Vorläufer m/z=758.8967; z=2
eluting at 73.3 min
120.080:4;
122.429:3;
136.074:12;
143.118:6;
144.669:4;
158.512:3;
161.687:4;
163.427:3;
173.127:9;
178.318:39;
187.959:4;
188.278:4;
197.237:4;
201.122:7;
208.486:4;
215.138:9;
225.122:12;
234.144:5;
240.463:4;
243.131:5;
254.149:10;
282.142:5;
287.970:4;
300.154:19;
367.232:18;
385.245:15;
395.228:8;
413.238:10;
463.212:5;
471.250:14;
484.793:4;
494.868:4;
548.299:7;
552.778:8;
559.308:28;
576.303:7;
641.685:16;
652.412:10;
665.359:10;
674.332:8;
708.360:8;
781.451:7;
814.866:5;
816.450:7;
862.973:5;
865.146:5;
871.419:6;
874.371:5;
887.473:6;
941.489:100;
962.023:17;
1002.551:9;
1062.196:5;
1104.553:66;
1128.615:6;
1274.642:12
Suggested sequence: ELGIYPAVDPLDSK
ID confidence: near certain
Mods: none
Theoretical neutral mass: 1515.7821 Da
Precursor error: -2.1 ppm
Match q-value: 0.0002
Observed mass: 1515.779 Da
Cleavage: one end was not made by the enzyme
Ion assignments: 136.074 = imm. Y, 215.138 = a2, 225.122 = b2-H2O, 234.144 = y2, 243.131 = b2, 282.142 = b3-H2O, 300.154 = b3, 385.245 = a4, 395.228 = b4-H2O, 413.238 = b4, 471.250 = y9++, 552.778 = y10++, 559.308 = y5, 576.303 = b5, 674.332 = y6, 941.489 = y9, 1104.553 = y10, 1274.642 = y12

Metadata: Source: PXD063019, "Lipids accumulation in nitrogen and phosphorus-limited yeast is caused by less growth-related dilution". Species listed for the study: Yarrowia lipolytica and Rhodotorula toruloides. Recorded for this sample: strain: IFO0880; material: cells; method: label-free data-dependent acquisition, Orbitrap Fusion Lumos. Digestion: trypsin. The peptide ions were fragmented by HCD.